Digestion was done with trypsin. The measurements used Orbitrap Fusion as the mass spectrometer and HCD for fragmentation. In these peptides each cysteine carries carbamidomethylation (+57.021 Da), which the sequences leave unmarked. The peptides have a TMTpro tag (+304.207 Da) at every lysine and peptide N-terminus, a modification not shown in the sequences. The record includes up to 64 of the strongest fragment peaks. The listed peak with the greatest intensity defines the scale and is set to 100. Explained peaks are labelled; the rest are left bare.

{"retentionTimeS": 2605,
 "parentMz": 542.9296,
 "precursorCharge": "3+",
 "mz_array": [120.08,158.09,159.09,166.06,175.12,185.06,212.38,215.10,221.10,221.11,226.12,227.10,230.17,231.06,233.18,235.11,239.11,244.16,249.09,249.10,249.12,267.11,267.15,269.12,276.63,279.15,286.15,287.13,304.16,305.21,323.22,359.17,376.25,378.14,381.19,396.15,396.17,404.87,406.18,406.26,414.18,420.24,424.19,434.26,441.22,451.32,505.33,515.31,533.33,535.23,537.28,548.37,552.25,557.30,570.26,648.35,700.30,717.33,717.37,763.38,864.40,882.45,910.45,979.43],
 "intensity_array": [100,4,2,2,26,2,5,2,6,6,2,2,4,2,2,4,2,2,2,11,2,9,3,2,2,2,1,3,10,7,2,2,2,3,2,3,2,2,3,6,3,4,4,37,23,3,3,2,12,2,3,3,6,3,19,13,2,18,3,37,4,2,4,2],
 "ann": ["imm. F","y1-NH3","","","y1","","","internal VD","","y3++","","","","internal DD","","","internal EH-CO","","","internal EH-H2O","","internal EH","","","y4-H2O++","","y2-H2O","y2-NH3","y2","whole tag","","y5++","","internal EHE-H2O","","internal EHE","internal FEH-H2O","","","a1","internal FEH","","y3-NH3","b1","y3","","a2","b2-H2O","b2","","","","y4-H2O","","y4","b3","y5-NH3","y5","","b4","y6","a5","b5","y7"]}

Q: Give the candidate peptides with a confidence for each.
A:
1) EVDDFFEHER - almost certain